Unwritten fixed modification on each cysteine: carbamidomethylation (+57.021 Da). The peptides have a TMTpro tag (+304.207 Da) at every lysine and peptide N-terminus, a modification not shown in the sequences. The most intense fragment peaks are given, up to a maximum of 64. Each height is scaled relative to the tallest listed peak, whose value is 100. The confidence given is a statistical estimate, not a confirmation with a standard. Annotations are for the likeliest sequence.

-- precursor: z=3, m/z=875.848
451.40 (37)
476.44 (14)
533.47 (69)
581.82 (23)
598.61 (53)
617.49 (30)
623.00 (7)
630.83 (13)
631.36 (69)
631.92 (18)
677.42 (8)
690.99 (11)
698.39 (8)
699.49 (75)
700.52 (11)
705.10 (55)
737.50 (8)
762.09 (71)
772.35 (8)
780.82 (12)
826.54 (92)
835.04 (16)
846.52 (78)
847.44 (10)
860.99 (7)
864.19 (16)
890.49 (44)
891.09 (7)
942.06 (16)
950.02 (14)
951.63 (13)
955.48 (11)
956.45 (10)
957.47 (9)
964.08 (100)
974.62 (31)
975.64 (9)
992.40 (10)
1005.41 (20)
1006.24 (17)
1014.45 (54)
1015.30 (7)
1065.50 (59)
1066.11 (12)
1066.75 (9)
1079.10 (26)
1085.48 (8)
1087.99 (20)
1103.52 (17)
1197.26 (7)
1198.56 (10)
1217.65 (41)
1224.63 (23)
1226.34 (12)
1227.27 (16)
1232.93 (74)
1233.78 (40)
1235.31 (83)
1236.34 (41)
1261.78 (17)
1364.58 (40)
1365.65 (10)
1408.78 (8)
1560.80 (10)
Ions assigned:
451.40 → y1
476.44 → b3²⁺
533.47 → b4²⁺
581.82 → b5²⁺
598.61 → y2
631.36 → b6²⁺
699.49 → y3
700.52 → y3 13C
705.10 → b7²⁺
737.50 → b1
762.09 → b8²⁺
780.82 → y10²⁺
826.54 → b9²⁺
846.52 → y4
847.44 → y4 13C
890.49 → b10²⁺
951.63 → b3
964.08 → b11²⁺
974.62 → y5
975.64 → y5 13C
1014.45 → b12²⁺
1079.10 → b13-H2O²⁺
1085.48 → y6-H2O
1087.99 → b13²⁺
1103.52 → y6
1217.65 → y7
1261.78 → b6
1408.78 → b7
1560.80 → y10
Suggested sequence: KTLNPVFNEQFTFK
Certainty: secure
Protein match: Synaptotagmin-1 (Syt1, P46096) | Protein's organism: Mus musculus | Order not shown by the fragments: T2-L3

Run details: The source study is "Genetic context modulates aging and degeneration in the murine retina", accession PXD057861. Organism(s): Mus musculus. Conditions of this sample: material: retina; mixed conditions: nine mouse strains at 4, 12 and 18 months, both sexes, plus pooled carrier channel. The sample was digested using trypsin. Instrument used: Orbitrap Eclipse. Fragmentation used: CID. MS2 resolution: low (0.5 m/z tolerance).